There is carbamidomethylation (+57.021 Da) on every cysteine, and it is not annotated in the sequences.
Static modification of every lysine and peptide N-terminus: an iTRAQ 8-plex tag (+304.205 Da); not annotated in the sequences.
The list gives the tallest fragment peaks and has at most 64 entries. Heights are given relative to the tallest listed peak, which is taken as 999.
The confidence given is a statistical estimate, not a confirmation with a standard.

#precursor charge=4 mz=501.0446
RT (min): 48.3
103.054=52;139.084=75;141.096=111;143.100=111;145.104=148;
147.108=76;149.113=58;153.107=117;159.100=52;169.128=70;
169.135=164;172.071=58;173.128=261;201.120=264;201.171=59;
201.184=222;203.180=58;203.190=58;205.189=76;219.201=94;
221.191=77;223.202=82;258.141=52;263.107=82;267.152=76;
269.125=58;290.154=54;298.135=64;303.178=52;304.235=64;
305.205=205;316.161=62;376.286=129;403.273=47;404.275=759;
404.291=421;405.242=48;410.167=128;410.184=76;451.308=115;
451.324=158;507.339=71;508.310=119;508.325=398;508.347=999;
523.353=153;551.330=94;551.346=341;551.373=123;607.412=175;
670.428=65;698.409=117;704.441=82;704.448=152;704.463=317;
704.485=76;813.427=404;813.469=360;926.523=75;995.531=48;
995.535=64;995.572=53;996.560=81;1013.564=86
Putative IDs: {"VFFDISIGNPVGK": "almost certain, 99%"}
Modifications: only the fixed ones
Mass error: -3.2 ppm
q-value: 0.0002
Measured neutral mass: 2000.149 Da
Ions assigned:
103.054=52 <n/a>;139.084=75 <n/a>;141.096=111 <n/a>;143.100=111 <n/a>;145.104=148 <n/a>;
147.108=76 <n/a>;149.113=58 <n/a>;153.107=117 <n/a>;159.100=52 <n/a>;169.128=70 <n/a>;
169.135=164 <n/a>;172.071=58 <n/a>;173.128=261 <n/a>;201.120=264 <n/a>;201.171=59 <n/a>;
201.184=222 <n/a>;203.180=58 <n/a>;203.190=58 <n/a>;205.189=76 <n/a>;219.201=94 <n/a>;
221.191=77 <n/a>;223.202=82 <n/a>;258.141=52 <n/a>;263.107=82 <n/a>;267.152=76 <n/a>;
269.125=58 <internal-GNP>;290.154=54 <n/a>;298.135=64 <n/a>;303.178=52 <n/a>;304.235=64 <n/a>;
305.205=205 <n/a>;316.161=62 <n/a>;376.286=129 <a1>;403.273=47 <n/a>;404.275=759 <b1>;
404.291=421 <n/a>;405.242=48 <n/a>;410.167=128 <n/a>;410.184=76 <n/a>;451.308=115 <n/a>;
451.324=158 <y1>;507.339=71 <n/a>;508.310=119 <n/a>;508.325=398 <n/a>;508.347=999 <y2>;
523.353=153 <a2>;551.330=94 <n/a>;551.346=341 <b2>;551.373=123 <n/a>;607.412=175 <y3>;
670.428=65 <a3>;698.409=117 <b3>;704.441=82 <n/a>;704.448=152 <n/a>;704.463=317 <y4>;
704.485=76 <n/a>;813.427=404 <n/a>;813.469=360 <n/a>;926.523=75 <b5>;995.531=48 <n/a>;
995.535=64 <b6-H2O>;995.572=53 <n/a>;996.560=81 <n/a>;1013.564=86 <b6>

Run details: Taxonomy: Arachis hypogaea. Recorded for this sample: run type: fraction series; material: shell; extract: high-pH reversed-phase peptide fraction; itraq channels: mixed treatment conditions. The digesting enzyme was trypsin. For these measurements the instrument was TripleTOF 5600.